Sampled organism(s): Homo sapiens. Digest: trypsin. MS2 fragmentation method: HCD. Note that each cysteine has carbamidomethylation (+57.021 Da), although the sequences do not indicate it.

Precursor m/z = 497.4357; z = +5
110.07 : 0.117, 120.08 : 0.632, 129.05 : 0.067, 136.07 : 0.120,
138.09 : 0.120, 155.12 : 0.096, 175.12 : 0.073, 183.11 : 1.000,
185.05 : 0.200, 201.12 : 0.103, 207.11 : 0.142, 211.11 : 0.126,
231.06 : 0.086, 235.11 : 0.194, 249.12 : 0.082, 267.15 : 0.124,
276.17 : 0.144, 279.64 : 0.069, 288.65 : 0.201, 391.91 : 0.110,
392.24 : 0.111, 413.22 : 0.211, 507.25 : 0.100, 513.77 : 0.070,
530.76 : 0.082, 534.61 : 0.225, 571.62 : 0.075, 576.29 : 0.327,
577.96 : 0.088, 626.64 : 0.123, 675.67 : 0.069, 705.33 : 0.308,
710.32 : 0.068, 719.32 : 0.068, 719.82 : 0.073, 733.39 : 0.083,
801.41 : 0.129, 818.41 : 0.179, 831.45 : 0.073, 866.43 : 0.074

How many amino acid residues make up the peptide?
19 residues in total.

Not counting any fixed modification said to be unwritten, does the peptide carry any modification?
Modifications to report: none.

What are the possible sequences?
1) EVDDFFEHERTFLLEYHTR - very high

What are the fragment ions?
110.07 -> imm H | 120.08 -> imm F | 136.07 -> imm Y | 175.12 -> y1+ | 201.12 -> a2+ | 207.11 -> y3++ | 211.11 -> b2-H2O+ | 231.06 -> int DD | 249.12 -> int TF | 276.17 -> y2+ | 279.64 -> y4-H2O++ | 288.65 -> y4++ | 413.22 -> y3+ | 534.61 -> y12+++ | 576.29 -> y4+ | 626.64 -> y14+++ | 675.67 -> y15+++ | 705.33 -> y5+ | 801.41 -> y12++ | 818.41 -> y6+